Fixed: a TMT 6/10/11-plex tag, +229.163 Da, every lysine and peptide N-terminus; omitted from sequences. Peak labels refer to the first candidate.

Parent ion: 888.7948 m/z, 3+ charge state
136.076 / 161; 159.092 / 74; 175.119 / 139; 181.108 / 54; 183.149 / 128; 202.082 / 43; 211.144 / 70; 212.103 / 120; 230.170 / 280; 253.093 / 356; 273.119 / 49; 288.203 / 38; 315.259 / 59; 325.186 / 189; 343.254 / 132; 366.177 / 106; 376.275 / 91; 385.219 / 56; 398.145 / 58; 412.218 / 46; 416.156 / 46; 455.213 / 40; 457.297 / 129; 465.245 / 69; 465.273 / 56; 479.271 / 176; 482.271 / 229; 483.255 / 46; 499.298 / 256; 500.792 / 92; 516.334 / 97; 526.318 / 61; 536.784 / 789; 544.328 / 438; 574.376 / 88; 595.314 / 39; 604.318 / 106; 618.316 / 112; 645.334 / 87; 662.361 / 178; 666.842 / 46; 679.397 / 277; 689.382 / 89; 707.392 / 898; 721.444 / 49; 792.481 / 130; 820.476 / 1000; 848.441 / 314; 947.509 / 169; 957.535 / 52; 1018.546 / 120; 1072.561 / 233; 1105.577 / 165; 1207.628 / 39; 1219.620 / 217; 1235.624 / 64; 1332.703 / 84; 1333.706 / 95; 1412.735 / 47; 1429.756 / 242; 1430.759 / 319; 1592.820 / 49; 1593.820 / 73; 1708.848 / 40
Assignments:
mz,ion
175.119,y1+ +R
288.203,y2+ +L
499.298,y4+ +PN
662.361,y5+ +Y
848.441,y6+ +W
947.509,y7+ +V
1018.546,y8+ +A
1105.577,y9+ +S
1219.620,y10+ +N
1429.756,y12+ +PL
1592.820,y13+ +Y
343.254,b1+ +I
457.297,b2+ +N
544.328,b3+ +S
707.392,b4+ +Y
820.476,b5+ +L
957.535,b6+ +H
479.271,b6++
1072.561,b7+ +D
536.784,b7++
1235.624,b8+ +Y
618.316,b8++
666.842,b9++ +P
385.219,y3-NH3+
482.271,y4-NH3+
645.334,y5-NH3+
1412.735,y12-NH3+
526.318,b3-H2O+
689.382,b4-H2O+
315.259,a1+
516.334,a3+
679.397,a4+
792.481,a5+
1207.628,a8+
183.149,internal PL-CO
202.082,internal NS
211.144,internal PL
212.103,internal PN
253.093,internal HD
273.119,internal NSA
325.186,internal PLN
366.177,internal LHD
412.218,internal PLNS
416.156,internal HDY
483.255,internal PLNSA
136.076,Imm-Y
159.092,Imm-W
230.170,tag ion
1430.759,y12+ 13C
1593.820,y13+ 13C
Proposed peptide: INSYLHDYPLNSAVWYPNLR (very strong, 99%)
Mods: only the fixed ones; Mass error: -2.8 ppm; Matched intensity: 91%; Bond coverage: 18 of 19; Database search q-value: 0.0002; Order not shown by the fragments: P17-N18

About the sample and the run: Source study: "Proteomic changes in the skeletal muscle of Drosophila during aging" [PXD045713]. The sample derives from Drosophila melanogaster. Recorded for this sample: run type: fraction series; strain: w1118; material: thorax (skeletal muscle), male; mixed conditions: age 1 week and 8 weeks; fraction: 8. Cleavage enzyme: trypsin. Instrument: Orbitrap Fusion (fragmentation by HCD).